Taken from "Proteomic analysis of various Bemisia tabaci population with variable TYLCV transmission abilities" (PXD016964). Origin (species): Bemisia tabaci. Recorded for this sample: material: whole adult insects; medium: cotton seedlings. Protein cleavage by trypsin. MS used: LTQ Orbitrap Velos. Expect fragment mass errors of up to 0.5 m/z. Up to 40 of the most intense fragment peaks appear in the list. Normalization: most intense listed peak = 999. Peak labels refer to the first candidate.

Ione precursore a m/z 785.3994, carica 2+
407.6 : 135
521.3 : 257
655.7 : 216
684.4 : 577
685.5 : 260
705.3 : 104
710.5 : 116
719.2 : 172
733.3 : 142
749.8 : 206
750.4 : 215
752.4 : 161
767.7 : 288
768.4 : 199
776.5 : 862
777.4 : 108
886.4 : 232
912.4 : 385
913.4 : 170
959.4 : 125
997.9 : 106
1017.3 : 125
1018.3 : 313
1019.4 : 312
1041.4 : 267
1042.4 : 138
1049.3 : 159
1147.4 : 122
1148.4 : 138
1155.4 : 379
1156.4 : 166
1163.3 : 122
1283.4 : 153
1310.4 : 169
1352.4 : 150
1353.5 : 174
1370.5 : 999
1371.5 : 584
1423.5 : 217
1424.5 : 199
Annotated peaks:
y4 or y8++: 521.3
b11++: 655.7
y5: 684.4
y5 13C: 685.5
y12++: 749.8
p-H2O++: 776.5
b8: 886.4
y7: 912.4
y7 13C: 913.4
y8: 1041.4
y8 13C: 1042.4
b9: 1049.3
y9: 1155.4
y9 13C: 1156.4
b10: 1163.3
y10: 1283.4
b11: 1310.4
y11-NH3: 1353.5
y11: 1370.5
y11 13C: 1371.5
b12: 1423.5
b12 13C: 1424.5
Best match: AKSQNEEVYNFLK - 99%
Modifications: none
Formula: C70H108N18O23
Theoretical neutral mass: 1568.7835 Da
Explained intensity: 69%
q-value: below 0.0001
Precursor neutral mass: 1568.784 Da